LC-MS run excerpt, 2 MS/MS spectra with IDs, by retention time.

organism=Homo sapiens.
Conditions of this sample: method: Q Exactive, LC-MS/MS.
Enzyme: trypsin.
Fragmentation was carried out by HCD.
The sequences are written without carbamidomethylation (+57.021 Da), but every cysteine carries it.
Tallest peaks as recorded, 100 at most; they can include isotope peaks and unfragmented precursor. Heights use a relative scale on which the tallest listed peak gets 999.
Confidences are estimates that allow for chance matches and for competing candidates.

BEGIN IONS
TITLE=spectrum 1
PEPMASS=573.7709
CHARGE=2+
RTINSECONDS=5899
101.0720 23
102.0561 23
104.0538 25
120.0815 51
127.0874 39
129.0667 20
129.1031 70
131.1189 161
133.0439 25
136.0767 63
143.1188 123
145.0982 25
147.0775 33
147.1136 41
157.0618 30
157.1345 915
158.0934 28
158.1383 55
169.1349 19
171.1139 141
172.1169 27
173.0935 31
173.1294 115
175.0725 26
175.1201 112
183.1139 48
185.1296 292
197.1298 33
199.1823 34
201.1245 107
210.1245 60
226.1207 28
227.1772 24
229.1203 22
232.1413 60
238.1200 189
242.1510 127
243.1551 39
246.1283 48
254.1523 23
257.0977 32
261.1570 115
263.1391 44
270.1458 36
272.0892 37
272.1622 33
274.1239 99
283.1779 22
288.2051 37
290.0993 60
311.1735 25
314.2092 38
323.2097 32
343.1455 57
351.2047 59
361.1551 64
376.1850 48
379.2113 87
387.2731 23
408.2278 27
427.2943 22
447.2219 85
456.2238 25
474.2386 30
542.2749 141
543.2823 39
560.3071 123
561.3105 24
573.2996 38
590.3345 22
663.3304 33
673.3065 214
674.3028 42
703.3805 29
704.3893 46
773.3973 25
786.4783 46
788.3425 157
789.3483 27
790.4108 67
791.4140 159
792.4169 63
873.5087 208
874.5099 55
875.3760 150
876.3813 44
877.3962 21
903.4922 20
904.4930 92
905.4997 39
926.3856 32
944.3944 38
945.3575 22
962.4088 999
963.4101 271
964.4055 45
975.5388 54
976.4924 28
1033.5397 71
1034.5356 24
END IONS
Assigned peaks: 175.1201 y1, 232.1413 y2, 379.2113 y3, 542.2749 y4, 788.3425 y6, 875.3760 y7, 962.4088 y8, 185.1296 b2, 272.1622 b3, 158.0934 y1-NH3, 944.3944 y8-H2O, 254.1523 b3-H2O, 157.1345 a2, 147.0775 int(SS-CO), 157.0618 int(SS-H2O), 173.1294 int(IS-CO), 175.0725 int(SS), 183.1139 int(IS-H2O), 201.1245 int(IS), 272.0892 int(SSD-H2O), 290.0993 int(SSD), 104.0538 imm(M), 120.0815 imm(F), 136.0767 imm(Y), 158.1383 a2+i, 543.2823 y4+i, 789.3483 y6+i, 876.3813 y7+i, 963.4101 y8+i, 964.4055 y8+2i
Shortlist:
* AISSDMYFGR (99%)
Molecular formula: C50H75N13O16S | Precursor mass error: +8.5 ppm | Protein match: ADP-ribosylation factor GTPase-activating protein 3 (ARFGAP3, Q9NP61) | Protein positions: 426-435

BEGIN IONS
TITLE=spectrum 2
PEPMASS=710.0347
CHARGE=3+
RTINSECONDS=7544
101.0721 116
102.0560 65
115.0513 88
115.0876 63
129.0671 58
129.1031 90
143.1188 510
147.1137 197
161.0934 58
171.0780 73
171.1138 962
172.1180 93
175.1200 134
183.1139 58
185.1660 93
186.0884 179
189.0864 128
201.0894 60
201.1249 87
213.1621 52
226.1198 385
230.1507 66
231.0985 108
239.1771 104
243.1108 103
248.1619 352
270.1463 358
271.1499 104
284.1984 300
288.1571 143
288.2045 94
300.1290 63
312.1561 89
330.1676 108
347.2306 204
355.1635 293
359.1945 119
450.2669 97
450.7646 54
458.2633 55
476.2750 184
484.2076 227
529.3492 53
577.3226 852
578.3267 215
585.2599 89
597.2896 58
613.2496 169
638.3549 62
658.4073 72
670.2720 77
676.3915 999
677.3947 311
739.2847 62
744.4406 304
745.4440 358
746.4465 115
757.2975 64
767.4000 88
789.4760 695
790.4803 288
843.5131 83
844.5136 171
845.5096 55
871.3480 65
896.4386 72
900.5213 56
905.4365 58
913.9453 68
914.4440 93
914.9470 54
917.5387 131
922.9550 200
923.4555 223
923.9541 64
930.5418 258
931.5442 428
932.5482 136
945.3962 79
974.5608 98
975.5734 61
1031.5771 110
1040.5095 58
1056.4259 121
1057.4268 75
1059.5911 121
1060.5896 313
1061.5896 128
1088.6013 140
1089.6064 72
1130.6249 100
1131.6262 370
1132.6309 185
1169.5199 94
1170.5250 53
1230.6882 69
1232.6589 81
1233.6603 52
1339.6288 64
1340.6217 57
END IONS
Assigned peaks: 147.1137 y1, 248.1619 y2, 347.2306 y3, 476.2750 y4, 577.3226 y5, 676.3915 y6, 789.4760 y7, 917.5387 y8, 974.5608 y9, 1031.5771 y10, 1088.6013 y11, 1232.6589 y13, 922.9550 y18^2, 171.1138 b2, 284.1984 b3, 638.3549 b6, 767.4000 b7, 896.4386 b8, 1339.6288 b14, 129.1031 y1-H2O, 230.1507 y2-H2O, 458.2633 y4-H2O, 450.2669 y8-H2O^2, 913.9453 y18-H2O^2, 914.4440 y18-NH3^2, 143.1188 a2, 115.0513 int(GG), 183.1139 int(VT-H2O), 185.1660 int(VL-CO), 186.0884 int(GQ), 201.1249 int(VT), 213.1621 int(VL), 226.1198 int(PQ), 231.0985 int(TE), 243.1108 int(GGQ), 312.1561 int(VTE-H2O), 330.1676 int(VTE), 355.1635 int(PQE), 484.2076 int(PQEE), 613.2496 int(PQEEE), 670.2720 int(PQEEEG), 101.0721 imm(Q), 102.0560 imm(E), 172.1180 b2+i, 450.7646 y8-H2O^2+i, 578.3267 y5+i, 677.3947 y6+i, 790.4803 y7+i, 914.9470 y18-NH3^2+i, 923.4555 y18^2+i, 923.9541 y18^2+2i, 1089.6064 y11+i, 1233.6603 y13+i, 1340.6217 b14+i
Shortlist:
* AVLPQEEEGSGGGQLVTEVTK (99%)
Molecular formula: C90H150N24O35 | Precursor mass error: +6.0 ppm | Protein match: Protein AMBP (AMBP, P02760) | Protein positions: 206-226